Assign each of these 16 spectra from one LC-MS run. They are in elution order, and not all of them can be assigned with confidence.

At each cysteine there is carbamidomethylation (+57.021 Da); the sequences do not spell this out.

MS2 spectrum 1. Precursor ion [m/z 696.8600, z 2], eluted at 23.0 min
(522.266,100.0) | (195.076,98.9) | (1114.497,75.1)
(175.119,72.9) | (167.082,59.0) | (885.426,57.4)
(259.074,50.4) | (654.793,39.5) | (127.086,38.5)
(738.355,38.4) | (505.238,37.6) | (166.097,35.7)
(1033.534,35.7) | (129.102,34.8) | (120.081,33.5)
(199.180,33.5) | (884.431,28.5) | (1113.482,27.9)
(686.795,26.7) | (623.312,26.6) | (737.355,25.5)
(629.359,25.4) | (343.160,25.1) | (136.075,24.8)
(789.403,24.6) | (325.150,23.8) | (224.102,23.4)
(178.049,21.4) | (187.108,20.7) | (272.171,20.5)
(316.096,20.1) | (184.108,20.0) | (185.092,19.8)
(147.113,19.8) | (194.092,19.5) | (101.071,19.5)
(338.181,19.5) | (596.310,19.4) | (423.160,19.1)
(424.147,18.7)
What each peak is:
- 147.113: y1
- 789.403: y8
- 1033.534: y10
- 338.181: b6^2+
- 129.102: y1-H2O
- 343.160: b3-NH3
- 101.071: imm Q
- 120.081: imm F
Putative IDs:
- K(+43.01)STPFAAQTAAEK | 35%
- something else | 65%

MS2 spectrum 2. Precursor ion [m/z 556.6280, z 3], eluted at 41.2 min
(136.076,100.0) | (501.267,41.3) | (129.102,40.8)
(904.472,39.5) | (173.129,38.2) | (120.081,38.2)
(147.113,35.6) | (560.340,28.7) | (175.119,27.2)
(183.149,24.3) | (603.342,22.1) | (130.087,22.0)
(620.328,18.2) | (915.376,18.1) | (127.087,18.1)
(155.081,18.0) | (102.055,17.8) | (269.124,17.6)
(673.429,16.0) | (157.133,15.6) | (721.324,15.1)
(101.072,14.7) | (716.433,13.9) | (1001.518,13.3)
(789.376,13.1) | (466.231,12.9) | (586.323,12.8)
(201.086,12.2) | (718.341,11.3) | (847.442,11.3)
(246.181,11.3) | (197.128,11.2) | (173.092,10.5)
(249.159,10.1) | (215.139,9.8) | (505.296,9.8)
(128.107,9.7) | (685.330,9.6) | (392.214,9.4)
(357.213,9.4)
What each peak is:
- 147.113: y1
- 246.181: y2
- 603.342: y5
- 716.433: y6
- 718.341: b6
- 789.376: b7
- 129.102: y1-H2O
- 130.087: y1-NH3
- 357.213: y3-H2O
- 586.323: y5-NH3
- 102.055: imm E
- 136.076: imm Y
Putative IDs:
- M(+15.99)KEIAEAYLGK(+43.01)EVK | 40%
- something else | 60%

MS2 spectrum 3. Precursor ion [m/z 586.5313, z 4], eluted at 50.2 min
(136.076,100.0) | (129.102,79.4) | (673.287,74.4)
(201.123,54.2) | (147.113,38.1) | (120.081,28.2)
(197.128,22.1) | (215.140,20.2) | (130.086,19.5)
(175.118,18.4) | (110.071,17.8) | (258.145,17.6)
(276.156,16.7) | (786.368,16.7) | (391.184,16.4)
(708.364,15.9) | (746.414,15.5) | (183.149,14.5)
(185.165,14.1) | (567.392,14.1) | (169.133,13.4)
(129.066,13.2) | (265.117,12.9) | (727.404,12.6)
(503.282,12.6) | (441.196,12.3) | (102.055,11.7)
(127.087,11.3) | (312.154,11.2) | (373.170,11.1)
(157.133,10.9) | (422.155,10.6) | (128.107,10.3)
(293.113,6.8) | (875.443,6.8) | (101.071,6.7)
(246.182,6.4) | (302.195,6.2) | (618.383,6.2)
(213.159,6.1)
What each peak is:
- 147.113: y1
- 276.156: y2
- 503.282: y4
- 746.414: y7
- 875.443: y8
- 673.287: b6
- 786.368: b7
- 129.102: y1-H2O
- 130.086: y1-NH3
- 258.145: y2-H2O
- 373.170: y3-NH3
- 185.165: internal VI-CO
- 213.159: internal VI
- 265.117: internal YE-CO
- 293.113: internal YE
- 422.155: internal YEE
- 102.055: imm E
- 136.076: imm Y
Putative IDs:
- TREGNDLYEEMKESGVINEK at M+2 | 90%
Intensity explained: 58%
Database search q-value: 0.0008

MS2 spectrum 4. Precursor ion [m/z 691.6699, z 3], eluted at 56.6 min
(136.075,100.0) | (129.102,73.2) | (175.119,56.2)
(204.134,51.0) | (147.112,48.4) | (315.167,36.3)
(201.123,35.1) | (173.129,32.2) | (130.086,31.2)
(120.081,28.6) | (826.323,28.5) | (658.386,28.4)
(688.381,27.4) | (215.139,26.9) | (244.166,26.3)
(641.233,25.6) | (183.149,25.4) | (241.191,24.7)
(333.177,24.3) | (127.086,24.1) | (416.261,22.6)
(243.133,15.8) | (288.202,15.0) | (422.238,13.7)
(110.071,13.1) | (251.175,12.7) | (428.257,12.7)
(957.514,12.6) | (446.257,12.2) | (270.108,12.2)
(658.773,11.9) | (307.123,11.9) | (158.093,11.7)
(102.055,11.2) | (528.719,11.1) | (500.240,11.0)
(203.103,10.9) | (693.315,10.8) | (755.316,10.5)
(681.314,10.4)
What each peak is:
- 147.112: y1
- 204.134: y2
- 333.177: y3
- 446.257: y4
- 688.381: y6
- 755.316: b7
- 693.315: b15^2+
- 129.102: y1-H2O
- 130.086: y1-NH3
- 315.167: y3-H2O
- 428.257: y4-H2O
- 102.055: imm E
- 110.071: imm H
Putative IDs:
- (+43.01)-AGDMSHISTGGGASLELLEGK | 30%
- something else | 70%

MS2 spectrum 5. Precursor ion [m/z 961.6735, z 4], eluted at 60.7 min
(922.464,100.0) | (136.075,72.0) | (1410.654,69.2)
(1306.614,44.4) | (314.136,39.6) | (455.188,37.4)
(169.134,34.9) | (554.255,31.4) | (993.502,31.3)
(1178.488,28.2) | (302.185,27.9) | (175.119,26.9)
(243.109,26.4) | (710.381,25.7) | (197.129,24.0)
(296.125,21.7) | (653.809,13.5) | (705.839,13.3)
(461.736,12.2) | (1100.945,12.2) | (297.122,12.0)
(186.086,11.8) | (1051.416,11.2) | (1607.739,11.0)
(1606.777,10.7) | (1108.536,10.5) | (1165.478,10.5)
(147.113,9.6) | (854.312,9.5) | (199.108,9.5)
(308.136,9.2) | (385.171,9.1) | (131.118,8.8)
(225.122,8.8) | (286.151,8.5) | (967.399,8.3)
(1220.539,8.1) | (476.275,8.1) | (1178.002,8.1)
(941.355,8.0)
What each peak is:
- 175.119: y1
- 476.275: y4
- 710.381: y6
- 922.464: y8
- 461.736: y8^2+
- 993.502: y9
- 1108.536: y10
- 1306.614: y12
- 653.809: y12^2+
- 455.188: b4
- 554.255: b5
- 1051.416: b17^2+
- 1100.945: b18^2+
- 308.136: b3-H2O
- 1178.002: b20-H2O^2+
- 1178.488: b20-NH3^2+
- 199.108: internal PT
- 286.151: internal ER
- 296.125: internal PTD-H2O
- 314.136: internal PTD
- 385.171: internal PTDA
- 136.075: imm Y
Putative IDs:
- TSHEVEEEEEEEEERTEVATYPTDAPDFSSTIR at M+2 | 90%
Intensity explained: 65%
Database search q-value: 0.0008

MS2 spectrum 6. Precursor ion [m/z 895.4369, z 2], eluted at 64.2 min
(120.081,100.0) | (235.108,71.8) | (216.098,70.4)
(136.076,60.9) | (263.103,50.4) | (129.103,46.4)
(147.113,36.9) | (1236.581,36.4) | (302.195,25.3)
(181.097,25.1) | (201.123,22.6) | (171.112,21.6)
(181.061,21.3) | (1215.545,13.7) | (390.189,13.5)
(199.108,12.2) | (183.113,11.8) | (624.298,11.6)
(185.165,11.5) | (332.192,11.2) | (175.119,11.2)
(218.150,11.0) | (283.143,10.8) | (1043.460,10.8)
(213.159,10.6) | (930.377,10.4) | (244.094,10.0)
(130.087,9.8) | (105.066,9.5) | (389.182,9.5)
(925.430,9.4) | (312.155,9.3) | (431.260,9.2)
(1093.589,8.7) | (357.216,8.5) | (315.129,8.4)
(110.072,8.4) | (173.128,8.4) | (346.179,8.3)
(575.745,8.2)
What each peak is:
- 147.113: y1
- 930.377: y8
- 1043.460: y9
- 213.159: b2
- 357.216: b4
- 129.103: y1-H2O
- 130.087: y1-NH3
- 185.165: a2
- 110.072: imm H
- 120.081: imm F
Putative IDs:
- VLGSFELIDEGETDHK at M+1 | 60%
- something else | 40%

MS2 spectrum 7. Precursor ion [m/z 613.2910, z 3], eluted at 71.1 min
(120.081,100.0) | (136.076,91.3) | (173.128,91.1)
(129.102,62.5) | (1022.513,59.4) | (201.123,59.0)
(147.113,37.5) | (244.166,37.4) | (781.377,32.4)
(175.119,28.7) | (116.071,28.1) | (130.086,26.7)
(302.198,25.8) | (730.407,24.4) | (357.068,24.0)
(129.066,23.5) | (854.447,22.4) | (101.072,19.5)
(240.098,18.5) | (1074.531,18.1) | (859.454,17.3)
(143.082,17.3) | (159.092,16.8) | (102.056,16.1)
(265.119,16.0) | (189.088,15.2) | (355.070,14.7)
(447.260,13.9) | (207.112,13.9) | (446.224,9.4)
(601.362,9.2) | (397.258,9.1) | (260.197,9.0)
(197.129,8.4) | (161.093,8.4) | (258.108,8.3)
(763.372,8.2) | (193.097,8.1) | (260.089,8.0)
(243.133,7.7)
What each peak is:
- 147.113: y1
- 260.197: y2
- 397.258: y3
- 854.447: y7
- 1074.531: y9
- 258.108: b2
- 129.102: y1-H2O
- 130.086: y1-NH3
- 781.377: y14-H2O^2+
- 240.098: b2-H2O
- 102.056: a1
- 260.089: internal SDG
- 101.072: imm Q
- 120.081: imm F
- 136.076: imm Y
- 159.092: imm W
Putative IDs:
- EQFSDGVGYGWVDHLK at M+1 | 90%
Intensity explained: 47%
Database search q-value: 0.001

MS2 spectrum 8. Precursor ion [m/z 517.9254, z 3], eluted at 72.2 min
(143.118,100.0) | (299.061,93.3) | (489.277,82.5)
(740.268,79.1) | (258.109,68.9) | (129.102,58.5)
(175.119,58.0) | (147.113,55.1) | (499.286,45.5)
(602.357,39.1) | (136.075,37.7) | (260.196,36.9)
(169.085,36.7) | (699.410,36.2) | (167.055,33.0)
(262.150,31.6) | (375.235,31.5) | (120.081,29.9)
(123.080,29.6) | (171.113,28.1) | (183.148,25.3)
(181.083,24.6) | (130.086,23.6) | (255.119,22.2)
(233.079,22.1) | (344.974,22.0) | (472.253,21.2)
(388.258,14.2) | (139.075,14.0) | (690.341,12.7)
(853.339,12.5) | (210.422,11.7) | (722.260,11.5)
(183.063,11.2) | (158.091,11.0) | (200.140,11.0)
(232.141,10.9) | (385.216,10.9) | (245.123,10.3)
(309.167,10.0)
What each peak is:
- 175.119: y1
- 262.150: y2
- 375.235: y3
- 489.277: y4
- 602.357: y5
- 699.410: y6
- 171.113: b2
- 740.268: b7
- 853.339: b8
- 158.091: y1-NH3
- 245.123: y2-NH3
- 472.253: y4-NH3
- 722.260: b7-H2O
- 143.118: a2
Putative IDs:
- GIVDSEDLPLNISR plus an aluminium ion in place of three protons (+23.958 Da), site not determined | 90%

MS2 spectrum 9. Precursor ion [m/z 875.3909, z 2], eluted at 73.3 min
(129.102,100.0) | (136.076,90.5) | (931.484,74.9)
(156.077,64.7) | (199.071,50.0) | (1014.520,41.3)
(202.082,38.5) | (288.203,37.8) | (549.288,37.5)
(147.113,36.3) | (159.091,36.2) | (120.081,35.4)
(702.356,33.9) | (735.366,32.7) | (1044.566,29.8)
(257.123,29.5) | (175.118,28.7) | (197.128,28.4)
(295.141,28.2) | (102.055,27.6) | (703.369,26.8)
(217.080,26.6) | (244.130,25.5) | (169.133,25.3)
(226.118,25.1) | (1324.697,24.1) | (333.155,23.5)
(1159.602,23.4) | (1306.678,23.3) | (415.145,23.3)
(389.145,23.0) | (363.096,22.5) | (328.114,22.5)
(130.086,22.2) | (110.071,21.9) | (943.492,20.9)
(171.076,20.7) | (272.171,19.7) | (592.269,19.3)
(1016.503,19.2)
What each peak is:
- 156.077: y1
- 257.123: y2
- 702.356: y6
- 943.492: y8
- 217.080: b2
- 199.071: b2-H2O
- 328.114: b3-H2O
- 415.145: b4-H2O
- 102.055: a1
- 333.155: internal QGF
- 363.096: internal SCD
- 110.071: imm H
- 120.081: imm F
Putative IDs:
- ESESCDVLQGFQLTH | 85%
- something else | 15%
Error: -0.2 ppm
Intensity explained: 30%
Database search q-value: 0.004

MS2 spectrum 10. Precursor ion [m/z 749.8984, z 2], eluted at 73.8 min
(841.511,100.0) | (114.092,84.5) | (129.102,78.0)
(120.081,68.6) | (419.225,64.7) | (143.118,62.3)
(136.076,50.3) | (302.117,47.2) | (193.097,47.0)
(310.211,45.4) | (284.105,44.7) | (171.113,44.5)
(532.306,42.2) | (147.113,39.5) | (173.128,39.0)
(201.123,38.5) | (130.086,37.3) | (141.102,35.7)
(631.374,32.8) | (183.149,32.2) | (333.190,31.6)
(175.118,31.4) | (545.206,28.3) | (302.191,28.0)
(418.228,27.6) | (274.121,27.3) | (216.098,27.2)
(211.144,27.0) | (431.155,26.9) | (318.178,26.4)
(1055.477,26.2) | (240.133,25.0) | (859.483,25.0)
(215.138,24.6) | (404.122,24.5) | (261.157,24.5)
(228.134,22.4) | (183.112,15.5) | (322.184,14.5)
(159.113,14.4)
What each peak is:
- 147.113: y1
- 261.157: y2
- 318.178: y3
- 419.225: y4
- 532.306: y5
- 631.374: y6
- 841.511: y8
- 302.117: b2
- 431.155: b3
- 545.206: b4
- 129.102: y1-H2O
- 130.086: y1-NH3
- 284.105: b2-H2O
- 114.092: a1
- 274.121: a2
- 183.149: internal IP-CO
- 211.144: internal IP
- 215.138: internal LT
- 228.134: internal NI
- 310.211: internal PIV
- 404.122: internal CEN
Putative IDs:
- (+42.01)-VCENIPIVLTGNK | 90%
Error: -2.6 ppm
Intensity explained: 57%
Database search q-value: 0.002

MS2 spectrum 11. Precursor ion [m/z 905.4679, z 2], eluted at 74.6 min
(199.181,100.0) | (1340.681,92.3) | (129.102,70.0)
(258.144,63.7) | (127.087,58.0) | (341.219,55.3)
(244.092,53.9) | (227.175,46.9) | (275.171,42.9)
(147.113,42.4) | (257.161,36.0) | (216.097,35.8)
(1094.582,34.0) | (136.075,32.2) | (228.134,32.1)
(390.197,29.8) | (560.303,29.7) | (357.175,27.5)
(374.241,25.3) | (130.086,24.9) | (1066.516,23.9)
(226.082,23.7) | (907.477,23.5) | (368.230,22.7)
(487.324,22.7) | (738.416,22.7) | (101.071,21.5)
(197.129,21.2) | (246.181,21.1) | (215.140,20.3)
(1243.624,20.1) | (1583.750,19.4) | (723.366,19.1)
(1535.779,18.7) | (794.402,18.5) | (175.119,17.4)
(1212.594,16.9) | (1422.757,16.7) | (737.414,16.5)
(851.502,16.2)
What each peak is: no ion series assigned
Putative IDs: unidentified

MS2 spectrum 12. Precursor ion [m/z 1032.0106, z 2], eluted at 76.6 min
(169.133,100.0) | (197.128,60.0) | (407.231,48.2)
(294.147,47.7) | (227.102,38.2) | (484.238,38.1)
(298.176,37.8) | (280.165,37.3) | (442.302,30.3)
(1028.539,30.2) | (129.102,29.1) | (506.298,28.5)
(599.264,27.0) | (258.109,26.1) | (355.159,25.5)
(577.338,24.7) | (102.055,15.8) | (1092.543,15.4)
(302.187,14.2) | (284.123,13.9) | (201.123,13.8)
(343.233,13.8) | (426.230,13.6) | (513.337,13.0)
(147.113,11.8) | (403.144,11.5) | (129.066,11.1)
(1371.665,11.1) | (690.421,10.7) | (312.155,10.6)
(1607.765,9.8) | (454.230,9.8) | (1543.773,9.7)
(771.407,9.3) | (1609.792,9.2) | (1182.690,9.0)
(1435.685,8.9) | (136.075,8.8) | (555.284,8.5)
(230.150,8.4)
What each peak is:
- 147.113: y1
- 294.147: y2
- 407.231: y3
- 506.298: y4
- 577.338: y5
- 690.421: y6
- 1092.543: y11
- 1435.685: y14
- 1607.765: y16
- 129.066: b2
- 258.109: b3
- 355.159: b4
- 454.230: b5
- 555.284: b6
- 129.102: y1-H2O
- 230.150: y2-CH4SO
- 343.233: y3-CH4SO
- 442.302: y4-CH4SO
- 513.337: y5-CH4SO
- 1543.773: y16-CH4SO
- 280.165: internal PVT-H2O
- 284.123: internal GEP
- 298.176: internal PVT
- 403.144: internal TADD
- 484.238: internal PVTAD
- 599.264: internal PVTADD
- 102.055: imm E
Putative IDs:
- AGEPVTADDLGCGGALAVLM(+15.99)K at M+2 | 99%
Intensity explained: 64%
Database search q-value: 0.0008

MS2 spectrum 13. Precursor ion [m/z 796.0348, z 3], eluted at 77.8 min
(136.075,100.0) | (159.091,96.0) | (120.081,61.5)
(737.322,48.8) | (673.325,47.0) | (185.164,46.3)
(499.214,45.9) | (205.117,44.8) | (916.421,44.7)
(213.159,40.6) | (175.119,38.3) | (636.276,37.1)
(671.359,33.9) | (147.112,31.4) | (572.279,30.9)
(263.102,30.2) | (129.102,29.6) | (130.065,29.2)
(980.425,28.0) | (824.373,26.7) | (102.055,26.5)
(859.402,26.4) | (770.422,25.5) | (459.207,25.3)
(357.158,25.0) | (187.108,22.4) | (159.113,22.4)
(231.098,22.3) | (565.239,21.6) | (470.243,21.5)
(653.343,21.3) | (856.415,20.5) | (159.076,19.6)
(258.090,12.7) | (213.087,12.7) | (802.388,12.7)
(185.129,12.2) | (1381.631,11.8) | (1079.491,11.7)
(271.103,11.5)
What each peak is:
- 175.119: y1
- 565.239: y4
- 636.276: y5
- 737.322: y6
- 980.425: y8
- 185.129: b2
- 856.415: b8
- 572.279: y5-CH4SO
- 673.325: y6-CH4SO
- 859.402: y7-CH4SO
- 916.421: y8-CH4SO
- 1079.491: y9-CH4SO
- 357.158: internal PCV
- 470.243: internal PCVL
- 102.055: imm E
- 136.075: imm Y
- 159.091: imm W
Putative IDs:
- LADSPCVLVTGEYGWTANM(+15.99)ER at M+1 | 90%
Intensity explained: 50%
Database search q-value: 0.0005

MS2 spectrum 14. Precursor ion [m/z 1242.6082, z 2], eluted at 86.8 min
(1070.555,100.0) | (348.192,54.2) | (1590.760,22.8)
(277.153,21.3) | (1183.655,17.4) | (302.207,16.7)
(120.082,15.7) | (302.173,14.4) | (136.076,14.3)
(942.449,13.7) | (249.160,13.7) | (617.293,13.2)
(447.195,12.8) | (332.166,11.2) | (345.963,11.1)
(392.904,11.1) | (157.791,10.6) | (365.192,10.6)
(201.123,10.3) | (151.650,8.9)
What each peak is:
- 1070.555: y9
- 1183.655: y10
- 1590.760: y13
- 277.153: b2
- 348.192: b3
- 249.160: a2
- 332.166: internal ALM(+15.99)
- 447.195: internal ALM(+15.99)D
- 136.076: imm Y
Putative IDs:
- IYALM(+15.99)DAVDEYIPTPERDVEK at M+1 | 90%
Intensity explained: 66%
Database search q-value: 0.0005

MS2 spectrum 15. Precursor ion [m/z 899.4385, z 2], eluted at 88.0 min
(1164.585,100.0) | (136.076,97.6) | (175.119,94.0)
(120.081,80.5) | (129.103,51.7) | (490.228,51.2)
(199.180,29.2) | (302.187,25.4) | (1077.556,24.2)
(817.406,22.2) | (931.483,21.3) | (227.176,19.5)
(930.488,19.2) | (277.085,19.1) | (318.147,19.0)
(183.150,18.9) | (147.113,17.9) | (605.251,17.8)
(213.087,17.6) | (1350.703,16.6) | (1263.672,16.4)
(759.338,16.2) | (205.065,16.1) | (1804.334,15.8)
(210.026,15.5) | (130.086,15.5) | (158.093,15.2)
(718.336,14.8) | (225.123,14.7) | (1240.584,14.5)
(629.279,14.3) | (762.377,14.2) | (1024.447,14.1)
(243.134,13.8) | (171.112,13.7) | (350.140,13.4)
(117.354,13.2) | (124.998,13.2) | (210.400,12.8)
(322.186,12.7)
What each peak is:
- 175.119: y1
- 490.228: y4
- 605.251: y5
- 718.336: y6
- 817.406: y7
- 930.488: y8
- 1077.556: y9
- 1164.585: y10
- 1263.672: y11
- 1350.703: y12
- 171.112: b2
- 318.147: b3
- 158.093: y1-NH3
- 205.065: internal GM(+15.99)
- 277.085: internal M(+15.99)E
- 120.081: imm F
Putative IDs:
- LGM(+15.99)ESVSFLVLDEADR at M+1 | 99%
Intensity explained: 51%
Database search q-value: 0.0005

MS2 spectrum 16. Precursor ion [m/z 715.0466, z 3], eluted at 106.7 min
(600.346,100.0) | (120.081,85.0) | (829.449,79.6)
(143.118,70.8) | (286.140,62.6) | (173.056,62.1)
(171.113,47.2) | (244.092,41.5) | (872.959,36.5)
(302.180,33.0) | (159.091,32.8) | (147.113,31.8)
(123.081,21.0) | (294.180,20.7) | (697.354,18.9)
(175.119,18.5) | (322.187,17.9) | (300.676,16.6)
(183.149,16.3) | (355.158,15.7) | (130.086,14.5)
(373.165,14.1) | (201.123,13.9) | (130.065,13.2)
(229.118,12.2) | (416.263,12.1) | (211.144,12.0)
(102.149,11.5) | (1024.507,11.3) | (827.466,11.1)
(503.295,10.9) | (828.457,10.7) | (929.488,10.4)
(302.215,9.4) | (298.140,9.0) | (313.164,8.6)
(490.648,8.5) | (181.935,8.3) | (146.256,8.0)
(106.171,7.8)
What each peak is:
- 175.119: y1
- 416.263: y4
- 503.295: y5
- 600.346: y6
- 300.676: y6^2+
- 827.466: y8
- 829.449: y16^2+
- 872.959: y17^2+
- 171.113: b2
- 286.140: b3
- 143.118: a2
- 183.149: internal PL-CO
- 201.123: internal LS
- 211.144: internal PL
- 229.118: internal LD
Putative IDs:
- GLDLSPLLTPASELNPSAGIR with a sodium ion in place of a proton (+21.982 Da); the site is not settled | 40%
- something else | 60%

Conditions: The origin of the sample is Phaeodactylum tricornutum. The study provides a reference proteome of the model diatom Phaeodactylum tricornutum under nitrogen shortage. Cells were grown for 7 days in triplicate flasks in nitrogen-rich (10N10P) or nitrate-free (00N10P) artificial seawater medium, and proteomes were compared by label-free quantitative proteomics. Recorded for this sample: strain: Pt1 CCMP2561; material: cells; time: 7 days. Peptides were generated by digestion with trypsin. The fragmentation method was HCD, and the measurements were made on Q Exactive HF.